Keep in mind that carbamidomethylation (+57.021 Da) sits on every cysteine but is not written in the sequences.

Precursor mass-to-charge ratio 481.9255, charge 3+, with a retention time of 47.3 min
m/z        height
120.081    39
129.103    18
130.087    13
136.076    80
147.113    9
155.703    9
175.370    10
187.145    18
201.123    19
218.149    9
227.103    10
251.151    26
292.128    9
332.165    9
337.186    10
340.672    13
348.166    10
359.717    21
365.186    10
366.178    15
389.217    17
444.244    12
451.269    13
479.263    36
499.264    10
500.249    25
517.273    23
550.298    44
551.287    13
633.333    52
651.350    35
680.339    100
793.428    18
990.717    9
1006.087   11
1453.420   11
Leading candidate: HLDLATIYQNQK
Reliability: 0.99
Other contenders: none close
PTMs: none; Molecular formula: C64H102N18O20; Theoretical neutral mass: 1442.7518 Da; Cleavages seen: 9 of 11; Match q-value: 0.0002; From protein: D-xylose reductase [NAD(P)H] (AO090023000264, Q2UHY1)
Peak assignments: 147.113 -> y1 +K; 389.217 -> y3 +NQ; 517.273 -> y4 +Q; 680.339 -> y5 +Y; 340.672 -> y5++; 793.428 -> y6 +I; 251.151 -> b2 +HL; 366.178 -> b3 +D; 479.263 -> b4 +L; 550.298 -> b5 +A; 651.350 -> b6 +T; 129.103 -> y1-H2O; 130.087 -> y1-NH3; 499.264 -> y4-H2O; 500.249 -> y4-NH3; 348.166 -> b3-H2O; 633.333 -> b6-H2O; 451.269 -> a4; 292.128 -> int. YQ; 136.076 -> immonium Y

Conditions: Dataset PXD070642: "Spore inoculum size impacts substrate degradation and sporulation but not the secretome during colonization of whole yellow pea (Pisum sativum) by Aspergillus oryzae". The study's record names Lathyrus oleraceus and Aspergillus oryzae RIB40. Experimental condition: material: aqueous extract of colonized pea; time: 7 days; medium: whole yellow pea (solid-state fermentation). Protease used: trypsin. For these measurements the instrument was Orbitrap Exploris 480.